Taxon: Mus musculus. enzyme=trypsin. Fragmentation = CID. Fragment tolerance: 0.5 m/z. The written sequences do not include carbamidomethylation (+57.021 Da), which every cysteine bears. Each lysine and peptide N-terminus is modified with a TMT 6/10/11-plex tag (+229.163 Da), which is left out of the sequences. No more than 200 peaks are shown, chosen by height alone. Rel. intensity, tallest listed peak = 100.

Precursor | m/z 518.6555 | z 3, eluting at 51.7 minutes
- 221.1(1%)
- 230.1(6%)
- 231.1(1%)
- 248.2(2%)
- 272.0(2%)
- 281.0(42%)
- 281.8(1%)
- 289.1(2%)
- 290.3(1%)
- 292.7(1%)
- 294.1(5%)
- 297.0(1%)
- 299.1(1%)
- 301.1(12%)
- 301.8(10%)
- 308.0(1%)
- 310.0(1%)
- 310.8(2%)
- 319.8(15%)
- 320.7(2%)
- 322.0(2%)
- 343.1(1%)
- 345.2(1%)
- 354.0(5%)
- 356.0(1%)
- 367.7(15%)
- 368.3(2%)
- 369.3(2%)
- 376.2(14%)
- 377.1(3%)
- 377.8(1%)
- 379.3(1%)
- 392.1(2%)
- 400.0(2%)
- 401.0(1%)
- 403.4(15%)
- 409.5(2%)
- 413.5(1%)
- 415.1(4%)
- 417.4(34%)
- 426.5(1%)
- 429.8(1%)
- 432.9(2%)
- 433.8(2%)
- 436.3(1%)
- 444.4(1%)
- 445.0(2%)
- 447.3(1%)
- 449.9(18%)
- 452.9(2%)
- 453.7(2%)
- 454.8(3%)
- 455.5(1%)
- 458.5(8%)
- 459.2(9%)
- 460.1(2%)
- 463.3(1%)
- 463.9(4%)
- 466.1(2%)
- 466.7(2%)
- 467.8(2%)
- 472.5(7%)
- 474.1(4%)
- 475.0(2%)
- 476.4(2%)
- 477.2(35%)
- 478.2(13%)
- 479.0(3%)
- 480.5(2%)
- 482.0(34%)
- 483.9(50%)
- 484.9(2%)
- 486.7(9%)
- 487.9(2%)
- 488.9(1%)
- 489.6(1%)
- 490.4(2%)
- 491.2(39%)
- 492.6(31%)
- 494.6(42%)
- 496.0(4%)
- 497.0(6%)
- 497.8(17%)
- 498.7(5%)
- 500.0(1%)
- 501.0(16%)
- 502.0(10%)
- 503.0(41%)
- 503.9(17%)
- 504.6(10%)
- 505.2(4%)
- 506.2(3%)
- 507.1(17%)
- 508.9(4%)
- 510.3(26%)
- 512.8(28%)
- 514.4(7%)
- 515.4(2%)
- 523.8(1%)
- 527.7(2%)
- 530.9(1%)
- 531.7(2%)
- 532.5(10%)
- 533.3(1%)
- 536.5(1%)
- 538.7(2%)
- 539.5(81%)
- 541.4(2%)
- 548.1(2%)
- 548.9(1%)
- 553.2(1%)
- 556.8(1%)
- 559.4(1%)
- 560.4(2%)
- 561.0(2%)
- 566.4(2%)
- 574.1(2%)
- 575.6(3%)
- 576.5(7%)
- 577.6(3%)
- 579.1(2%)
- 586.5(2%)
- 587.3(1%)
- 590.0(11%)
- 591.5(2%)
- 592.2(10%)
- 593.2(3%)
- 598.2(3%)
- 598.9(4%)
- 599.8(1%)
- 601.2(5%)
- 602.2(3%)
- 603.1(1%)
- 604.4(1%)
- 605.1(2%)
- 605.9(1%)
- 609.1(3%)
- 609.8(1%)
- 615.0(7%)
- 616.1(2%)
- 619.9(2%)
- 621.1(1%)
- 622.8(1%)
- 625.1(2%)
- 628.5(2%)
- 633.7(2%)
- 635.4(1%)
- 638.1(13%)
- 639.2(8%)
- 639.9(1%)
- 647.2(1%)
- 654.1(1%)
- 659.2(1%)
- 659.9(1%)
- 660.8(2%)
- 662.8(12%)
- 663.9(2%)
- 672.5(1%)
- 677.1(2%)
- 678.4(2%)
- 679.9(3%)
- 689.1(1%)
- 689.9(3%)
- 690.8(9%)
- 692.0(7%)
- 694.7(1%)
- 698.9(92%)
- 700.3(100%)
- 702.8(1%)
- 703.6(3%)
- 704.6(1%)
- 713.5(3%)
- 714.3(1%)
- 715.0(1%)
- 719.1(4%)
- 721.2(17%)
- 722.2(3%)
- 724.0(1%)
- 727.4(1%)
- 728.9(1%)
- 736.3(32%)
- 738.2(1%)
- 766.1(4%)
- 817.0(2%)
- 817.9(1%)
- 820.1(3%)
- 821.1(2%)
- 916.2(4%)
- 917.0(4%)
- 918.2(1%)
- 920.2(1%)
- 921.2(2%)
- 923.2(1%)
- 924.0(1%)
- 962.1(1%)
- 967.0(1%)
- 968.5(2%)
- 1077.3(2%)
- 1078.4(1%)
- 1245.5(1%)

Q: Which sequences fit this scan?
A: KFVEDTK, 0.99

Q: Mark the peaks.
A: 367.7 -> b2++; 376.2 -> y1; 377.1 -> y1 isotope; 417.4 -> b3++; 459.2 -> y2-H2O; 460.1 -> y2-H2O isotope; 477.2 -> y2; 478.2 -> y2 isotope; 482.0 -> b4++; 483.9 -> y6++; 512.8 -> parent-H2O+++; 539.5 -> b5++; 590.0 -> b6++; 592.2 -> y3; 593.2 -> y3 isotope; 721.2 -> y4; 722.2 -> y4 isotope

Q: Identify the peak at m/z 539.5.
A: At m/z 539.5 the ion is b5++, which denotes the first 5 residues (KFVED), charge 2+.

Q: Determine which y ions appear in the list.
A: y1, y2, y3, y4 and y6.

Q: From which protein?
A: Carbonyl reductase [NADPH] 1 (Cbr1, P48758), residues 174 to 180; number of other genes with the same peptide: 1.

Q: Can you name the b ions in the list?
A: b2, b3, b4, b5 and b6.